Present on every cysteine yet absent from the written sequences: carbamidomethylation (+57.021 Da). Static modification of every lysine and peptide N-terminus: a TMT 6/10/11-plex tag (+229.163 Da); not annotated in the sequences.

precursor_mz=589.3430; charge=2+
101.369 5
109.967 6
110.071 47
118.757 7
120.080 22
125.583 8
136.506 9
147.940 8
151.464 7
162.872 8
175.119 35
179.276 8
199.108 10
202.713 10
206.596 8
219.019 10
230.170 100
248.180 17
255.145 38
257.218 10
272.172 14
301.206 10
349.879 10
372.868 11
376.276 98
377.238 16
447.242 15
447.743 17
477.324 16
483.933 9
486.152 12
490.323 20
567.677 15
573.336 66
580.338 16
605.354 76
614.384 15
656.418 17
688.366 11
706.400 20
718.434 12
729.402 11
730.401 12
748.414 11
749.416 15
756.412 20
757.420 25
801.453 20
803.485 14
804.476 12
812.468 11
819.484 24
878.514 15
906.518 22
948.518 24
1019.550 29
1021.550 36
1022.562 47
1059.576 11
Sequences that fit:
1) FLDTLSPR 99%
Precursor mass error: +0.7 ppm; Share of listed intensity explained: 41%; Backbone bonds with an ion: 7 of 7; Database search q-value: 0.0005; From protein: Insulin-like growth factor-binding protein 3 (IGFBP3, A0ABI7X3Y3); Residues: 228-235; Organism: Felis catus; Neutral mass: 1176.671 Da
Identified fragments: 230.170 = intact tag; 605.354 = b3+; 573.336 = y5+; 255.145 = y2-NH3+; 175.119 = y1+; 819.484 = b5+; 120.080 = imm. F; 906.518 = b6+; 801.453 = y7+; 490.323 = b2+; 706.400 = b4+; 580.338 = p-H2O++; 377.238 = b1+; 272.172 = y2+; 688.366 = y6+

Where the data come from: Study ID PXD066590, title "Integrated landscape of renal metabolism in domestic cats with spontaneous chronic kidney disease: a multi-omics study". organism=Felis catus. Conditions of this sample: material: kidney medulla. Cleavage enzyme: trypsin. Spectrometer: Orbitrap Fusion Lumos.